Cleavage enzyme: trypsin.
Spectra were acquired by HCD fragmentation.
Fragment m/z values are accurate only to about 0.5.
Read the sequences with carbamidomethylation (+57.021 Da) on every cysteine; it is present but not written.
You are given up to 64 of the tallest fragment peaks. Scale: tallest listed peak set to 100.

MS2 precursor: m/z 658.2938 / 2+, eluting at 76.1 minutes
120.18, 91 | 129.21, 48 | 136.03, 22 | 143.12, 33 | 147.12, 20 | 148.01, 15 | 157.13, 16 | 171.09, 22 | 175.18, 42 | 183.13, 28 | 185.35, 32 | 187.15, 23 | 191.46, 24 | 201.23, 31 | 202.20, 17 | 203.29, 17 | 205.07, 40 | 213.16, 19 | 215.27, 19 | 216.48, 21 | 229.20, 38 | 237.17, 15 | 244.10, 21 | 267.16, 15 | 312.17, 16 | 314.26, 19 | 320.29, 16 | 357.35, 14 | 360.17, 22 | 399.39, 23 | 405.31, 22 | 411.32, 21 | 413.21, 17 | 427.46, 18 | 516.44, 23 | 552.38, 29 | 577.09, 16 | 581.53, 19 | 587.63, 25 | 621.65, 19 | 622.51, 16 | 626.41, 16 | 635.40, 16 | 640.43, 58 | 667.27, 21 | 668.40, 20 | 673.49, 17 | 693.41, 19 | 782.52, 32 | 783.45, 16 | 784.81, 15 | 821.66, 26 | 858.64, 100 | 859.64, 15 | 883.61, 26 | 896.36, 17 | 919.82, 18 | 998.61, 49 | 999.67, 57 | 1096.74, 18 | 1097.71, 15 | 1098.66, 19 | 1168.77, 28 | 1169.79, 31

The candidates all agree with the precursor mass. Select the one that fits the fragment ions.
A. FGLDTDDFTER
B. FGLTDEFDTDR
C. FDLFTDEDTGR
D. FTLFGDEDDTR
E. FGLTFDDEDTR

Candidate A, FGLDTDDFTER. The b and y ions that match come to 9 for A, 5 for B, 3 for C, 3 for D and 5 for E.

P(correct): 0.99
Fragment assignments: y1 = 175.18, b2-H2O = 187.15, b2 = 205.07, y3 = 405.31, b5-H2O = 516.44, y4 = 552.38, y5 = 667.27, y6 = 782.52, y6+i = 783.45, y7 = 883.61, y8 = 998.61, y10 = 1168.77